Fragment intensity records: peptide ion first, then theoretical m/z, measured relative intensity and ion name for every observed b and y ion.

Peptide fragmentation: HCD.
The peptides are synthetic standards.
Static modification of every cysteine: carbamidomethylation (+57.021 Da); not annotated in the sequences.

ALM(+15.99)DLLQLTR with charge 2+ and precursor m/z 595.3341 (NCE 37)
{175.119, 330}[y1] {185.128, 320}[b2] {276.167, 210}[y2] {332.164, 70}[b3] {389.251, 300}[y3] {447.191, 170}[b4]
{503.273, 20}[y8++] {517.309, 599}[y4] {560.275, 40}[b5] {630.393, 999}[y5] {743.477, 549}[y6] {858.504, 769}[y7]
{914.502, 70}[b8] {1005.540, 170}[y8]

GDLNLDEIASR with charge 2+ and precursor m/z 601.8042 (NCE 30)
{173.056, 40}[b2] {175.119, 50}[y1] {262.151, 120}[y2] {286.140, 130}[b3] {333.188, 270}[y3] {400.183, 130}[b4]
{446.272, 200}[y4] {513.267, 100}[b5] {515.780, 30}[y9++] {575.315, 390}[y5] {690.342, 999}[y6] {803.426, 509}[y7]
{917.469, 470}[y8]

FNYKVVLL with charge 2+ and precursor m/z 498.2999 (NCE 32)
{132.102, 999}[y1] {245.186, 519}[y2] {262.119, 679}[b2] {344.254, 60}[y3] {425.182, 230}[b3] {553.277, 150}[b4]
{571.418, 140}[y5] {652.345, 779}[b5] {751.414, 869}[b6] {848.524, 70}[y7] {864.498, 250}[b7]

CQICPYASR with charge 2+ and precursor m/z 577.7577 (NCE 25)
{175.119, 30}[y1] {262.151, 90}[y2] {289.096, 899}[b2] {333.188, 80}[y3] {377.171, 60}[y6++] {402.181, 460}[b3]
{433.713, 10}[y7++] {496.251, 30}[y4] {497.742, 30}[y8++] {562.211, 190}[b4] {593.304, 929}[y5] {753.335, 999}[y6]
{822.327, 20}[b6] {866.419, 899}[y7] {893.364, 20}[b7] {994.477, 20}[y8]

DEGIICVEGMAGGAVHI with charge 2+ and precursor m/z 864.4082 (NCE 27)
{245.077, 290}[b2] {269.161, 300}[y2] {302.098, 999}[b3] {415.182, 949}[b4] {496.288, 180}[y5] {528.266, 260}[b5]
{553.309, 450}[y6] {600.779, 160}[y12++] {624.346, 380}[y7] {657.321, 200}[y13++] {755.387, 210}[y8] {812.408, 450}[y9]
{941.451, 450}[y10] {1040.519, 500}[y11] {1200.550, 959}[y12] {1313.634, 470}[y13]

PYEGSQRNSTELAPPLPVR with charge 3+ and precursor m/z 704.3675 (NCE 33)
{175.119, 50}[y1] {261.123, 190}[b2] {291.192, 60}[y5++] {339.719, 450}[y6++] {371.240, 80}[y3] {390.166, 90}[b3]
{447.187, 10}[b4] {466.715, 20}[b8++] {484.324, 30}[y4] {510.231, 40}[b9++] {560.755, 30}[b10++] {581.377, 360}[y5]
{625.276, 330}[b11++] {678.430, 999}[y6] {681.818, 100}[b12++] {717.336, 30}[b13++] {725.412, 20}[y13++] {749.467, 190}[y7]
{765.863, 10}[b14++] {789.442, 20}[y14++] {818.379, 20}[b7] {832.958, 30}[y15++] {861.468, 280}[y16++] {925.990, 519}[y17++]
{932.422, 10}[b8] {1007.521, 360}[y18++] {1019.454, 10}[b9] {1092.641, 20}[y10] {1120.502, 10}[b10] {1249.544, 90}[b11]
{1293.716, 20}[y12] {1362.628, 30}[b12] {1433.666, 100}[b13]

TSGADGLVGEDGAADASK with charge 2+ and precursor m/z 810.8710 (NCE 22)
{147.113, 34}[y1] {189.087, 34}[b2] {234.145, 69}[y2] {246.108, 34}[b3] {305.182, 69}[y3] {317.146, 103}[b4]
{420.209, 69}[y4] {432.173, 241}[b5] {491.246, 69}[y5] {602.278, 344}[b7] {619.305, 103}[y7] {701.346, 448}[b8]
{716.831, 207}[y16++] {734.332, 138}[y8] {760.347, 34}[y17++] {863.374, 103}[y9] {887.411, 69}[b10] {920.396, 999}[y10]
{1002.437, 34}[b11] {1019.464, 517}[y11] {1132.548, 69}[y12] {1189.570, 138}[y13] {1304.596, 103}[y14]

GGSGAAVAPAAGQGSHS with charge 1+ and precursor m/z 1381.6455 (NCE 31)
{243.109, 50}[y2] {330.141, 40}[y3] {387.162, 50}[y4] {515.221, 40}[y5] {571.283, 30}[b8] {572.242, 200}[y6]
{643.279, 170}[y7] {714.317, 40}[y8] {811.369, 999}[y9] {882.406, 370}[y10] {981.475, 100}[y11] {1052.512, 80}[y12]
{1276.603, 70}[b16]

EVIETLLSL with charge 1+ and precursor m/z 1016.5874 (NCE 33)
{219.134, 119}[y2] {229.118, 914}[b2] {332.218, 85}[y3] {342.202, 999}[b3] {471.245, 457}[b4] {572.293, 745}[b5]
{685.377, 288}[b6] {798.461, 51}[b7]

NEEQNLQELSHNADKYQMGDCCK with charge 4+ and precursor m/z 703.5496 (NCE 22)
{244.093, 470}[b2] {373.135, 147}[b3] {467.174, 29}[y3] {501.194, 59}[b4] {571.897, 59}[y14+++] {595.244, 29}[y9++]
{609.592, 59}[y15+++] {639.223, 29}[y5] {652.606, 118}[y16+++] {695.293, 676}[y17+++] {728.321, 29}[b6] {732.987, 176}[y18+++]
{745.297, 29}[y12++] {770.263, 59}[y6] {771.002, 411}[y19+++] {813.688, 470}[y20+++] {856.702, 999}[y21+++] {899.716, 29}[y22+++]
{978.406, 29}[y16++] {1042.435, 29}[y17++]